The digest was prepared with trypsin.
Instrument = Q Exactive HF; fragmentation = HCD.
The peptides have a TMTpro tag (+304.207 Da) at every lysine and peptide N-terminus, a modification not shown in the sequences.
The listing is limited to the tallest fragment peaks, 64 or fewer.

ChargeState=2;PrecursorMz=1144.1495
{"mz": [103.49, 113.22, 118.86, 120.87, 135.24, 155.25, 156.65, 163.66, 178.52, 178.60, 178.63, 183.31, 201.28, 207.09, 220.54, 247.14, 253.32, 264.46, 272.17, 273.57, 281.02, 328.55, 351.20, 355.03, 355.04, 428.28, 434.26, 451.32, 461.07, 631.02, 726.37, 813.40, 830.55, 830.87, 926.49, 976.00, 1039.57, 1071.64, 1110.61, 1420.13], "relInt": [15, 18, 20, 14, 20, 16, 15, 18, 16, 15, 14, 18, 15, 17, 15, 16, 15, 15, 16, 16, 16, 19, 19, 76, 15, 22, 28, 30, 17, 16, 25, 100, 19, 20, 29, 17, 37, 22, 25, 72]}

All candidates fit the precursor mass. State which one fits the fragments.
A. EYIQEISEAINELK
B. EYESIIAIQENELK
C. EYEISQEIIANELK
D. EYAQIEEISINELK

EYESIIAIQENELK, labeled B. Matching the b and y ions to the spectrum gives 2 for A, 7 for B, 4 for C and 2 for D.

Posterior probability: 0.99
Annotated peaks: 813.40: b4; 1039.57: b6; 451.32: y1; 926.49: b5; 434.26: b1; 726.37: b3; 1110.61: b7